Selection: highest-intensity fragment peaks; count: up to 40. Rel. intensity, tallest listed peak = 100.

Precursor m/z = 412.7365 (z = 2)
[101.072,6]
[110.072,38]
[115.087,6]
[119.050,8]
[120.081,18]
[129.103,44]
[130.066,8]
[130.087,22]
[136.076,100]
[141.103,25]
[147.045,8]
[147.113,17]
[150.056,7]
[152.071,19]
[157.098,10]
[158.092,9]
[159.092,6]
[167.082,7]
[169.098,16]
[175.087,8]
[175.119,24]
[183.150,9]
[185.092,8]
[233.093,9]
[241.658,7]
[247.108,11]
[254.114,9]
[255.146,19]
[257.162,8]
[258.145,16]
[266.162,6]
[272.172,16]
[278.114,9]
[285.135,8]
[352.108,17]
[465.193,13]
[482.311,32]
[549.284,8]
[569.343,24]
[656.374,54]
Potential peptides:
1. APSSPIPR - very high
Chemical formula: C36H61N11O11; Calculated mass: 823.4552 Da; Precursor error: +3.9 ppm; Bond coverage: 5 of 7; Residues whose order the peaks leave open: A1-P2, P5-I6
Fragment assignments: 141.103 -> a2, 158.092 -> y1-NH3, 169.098 -> b2, 175.119 -> y1, 241.658 -> y4^2, 255.146 -> y2-NH3, 272.172 -> y2, 482.311 -> y4, 569.343 -> y5, 656.374 -> y6

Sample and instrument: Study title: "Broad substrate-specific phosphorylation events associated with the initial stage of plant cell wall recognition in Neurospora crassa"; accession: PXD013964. Organism: Neurospora crassa. Sample conditions: strain: FGSC 2489; genotype: wild type; medium: Vogel's salts, pre-grown on 2% sucrose; treatment: cellobiose; dose: 0.5%; time: 2 minute. Proteolysis: trypsin. Acquisition instrument: Q Exactive.